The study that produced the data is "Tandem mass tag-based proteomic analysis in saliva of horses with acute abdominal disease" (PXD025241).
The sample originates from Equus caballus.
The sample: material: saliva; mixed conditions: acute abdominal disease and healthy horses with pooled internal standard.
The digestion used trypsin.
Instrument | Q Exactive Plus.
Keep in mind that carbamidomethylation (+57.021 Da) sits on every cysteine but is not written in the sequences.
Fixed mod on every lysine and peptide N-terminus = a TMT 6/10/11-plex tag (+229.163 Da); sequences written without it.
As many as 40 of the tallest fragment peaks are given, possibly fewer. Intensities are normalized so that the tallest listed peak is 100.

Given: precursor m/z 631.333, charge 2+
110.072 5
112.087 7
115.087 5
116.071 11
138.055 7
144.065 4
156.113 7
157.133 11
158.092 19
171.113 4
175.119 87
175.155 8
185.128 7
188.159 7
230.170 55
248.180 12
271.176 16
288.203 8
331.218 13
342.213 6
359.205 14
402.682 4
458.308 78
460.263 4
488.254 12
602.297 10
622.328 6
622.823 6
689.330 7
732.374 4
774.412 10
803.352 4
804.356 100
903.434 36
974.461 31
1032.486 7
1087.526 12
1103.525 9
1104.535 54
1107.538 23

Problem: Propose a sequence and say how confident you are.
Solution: EENSDVAIR
Probability: 99%

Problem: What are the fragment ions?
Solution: 112.087 -> R-NH3 immonium, 157.133 -> AI-CO internal, 158.092 -> y1-NH3+, 171.113 -> VA internal, 175.119 -> y1+, 185.128 -> AI internal, 230.170 -> whole tag, 271.176 -> y2-NH3+, 288.203 -> y2+, 331.218 -> a1+, 342.213 -> y3-NH3+, 458.308 -> y4+, 460.263 -> a2+, 488.254 -> b2+, 602.297 -> b3+, 622.328 -> prec-H2O++, 622.823 -> prec-NH3++, 689.330 -> b4+, 774.412 -> y7+, 804.356 -> b5+, 974.461 -> b7+

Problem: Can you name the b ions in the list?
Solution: b2, b3, b4, b5 and b7.